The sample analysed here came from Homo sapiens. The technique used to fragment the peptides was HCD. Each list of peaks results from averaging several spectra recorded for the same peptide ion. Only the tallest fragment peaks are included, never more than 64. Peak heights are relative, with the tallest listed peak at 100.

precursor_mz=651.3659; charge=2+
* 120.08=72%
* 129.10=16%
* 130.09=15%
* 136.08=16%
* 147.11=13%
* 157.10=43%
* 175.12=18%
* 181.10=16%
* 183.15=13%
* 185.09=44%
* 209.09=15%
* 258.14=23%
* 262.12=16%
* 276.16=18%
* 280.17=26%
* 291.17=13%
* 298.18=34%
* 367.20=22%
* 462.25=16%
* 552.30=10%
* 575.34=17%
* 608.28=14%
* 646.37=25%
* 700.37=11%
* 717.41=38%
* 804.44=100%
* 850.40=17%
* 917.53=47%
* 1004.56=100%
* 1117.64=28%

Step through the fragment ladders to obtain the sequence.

The uncharged mass of the precursor at m/z 651.3659 (2+) is 1300.717 Da.

y-ion ladder, read starting at the C-terminus, from H2O plus a proton (19.018):
y1 175.12: +156.10 = R
y 462.25: +287.13 = a mass that would fit M + R, or T + W
y 575.34: +113.09 = L/I
y 646.37: +71.03 = A
y 717.41: +71.04 = A
y 804.44: +87.03 = S
y 917.53: +113.09 = L/I
y 1004.56: +87.03 = S
y 1117.64: +113.08 = L/I
Whole peptide (MH+) minus the last y ion: 184.08 = a mass that would fit P + S

Reading from the N-terminal end, the b series starts at a proton (1.007):
b2 185.09: +184.08 = a mass that would fit P + S
b3 298.18: +113.09 = L/I

These steps get as far as [184.08 Da]LSLSAAL[287.13 Da]R, leaving the gaps open. L stands for leucine or isoleucine, which have the same mass.

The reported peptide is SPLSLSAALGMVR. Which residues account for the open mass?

SP accounts for the 184.08 gap (calc. 184.085).
GMV accounts for the 287.13 gap (calc. 287.130).
The whole peptide comes to 1300.717 Da, against 1300.717 measured.

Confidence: near certain, 99%
Peak assignments: y1 at 175.12 | y4 at 462.25 | y5 at 575.34 | y6 at 646.37 | y7 at 717.41 | y8 at 804.44 | y9 at 917.53 | y10 at 1004.56 | y11 at 1117.64 | b2 at 185.09 | b3 at 298.18 | b3-H2O at 280.17 | b4-H2O at 367.20 | a2 at 157.10